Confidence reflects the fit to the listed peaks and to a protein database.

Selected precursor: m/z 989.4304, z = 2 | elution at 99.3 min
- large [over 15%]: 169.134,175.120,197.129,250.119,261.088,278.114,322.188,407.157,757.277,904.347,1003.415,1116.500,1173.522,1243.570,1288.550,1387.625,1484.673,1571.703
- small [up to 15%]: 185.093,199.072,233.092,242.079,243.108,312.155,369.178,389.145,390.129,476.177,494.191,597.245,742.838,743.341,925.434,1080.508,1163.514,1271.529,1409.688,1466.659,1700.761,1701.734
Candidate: NYESPVN(deam)GLVFC(cam)C(cam)DFR
Estimated confidence: 0.99
Modified residues: deamidation on N7, carbamidomethylation on C12 and carbamidomethylation on C13
Elemental formula: C86H124N22O28S2
Precursor mass error: +3.3 ppm
Matched intensity: 90%
Precursor neutral mass: 1976.846 Da
Order not shown by the fragments: N1-Y2, C13-D14
Peak identities: 169.134 is internal PV-CO | 175.120 is y1 | 185.093 is internal SP | 197.129 is internal PV | 250.119 is a2 | 261.088 is b2-NH3 | 278.114 is b2 | 312.155 is internal PVN(deam) | 322.188 is y2 | 369.178 is internal PVN(deam)G | 389.145 is b3-H2O | 390.129 is b3-NH3 | 407.157 is b3 | 476.177 is b4-H2O | 494.191 is b4 | 597.245 is y4 | 742.838 is y12++ | 743.341 is y12++ isotope | 757.277 is y5 | 904.347 is y6 | 1003.415 is y7 | 1116.500 is y8 | 1173.522 is y9 | 1271.529 is y10-NH3 | 1288.550 is y10 | 1387.625 is y11 | 1466.659 is y12-H2O | 1484.673 is y12 | 1571.703 is y13 | 1700.761 is y14

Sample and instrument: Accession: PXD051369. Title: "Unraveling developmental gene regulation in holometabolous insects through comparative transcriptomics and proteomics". The sample was taken from Bombyx mori. Recorded for this sample: material: whole animal; time: pupa, day 3 post-pupation; stage: pupa. The protease here was trypsin. The peptide ions were fragmented by HCD; the mass spectrometer was Orbitrap Exploris 480.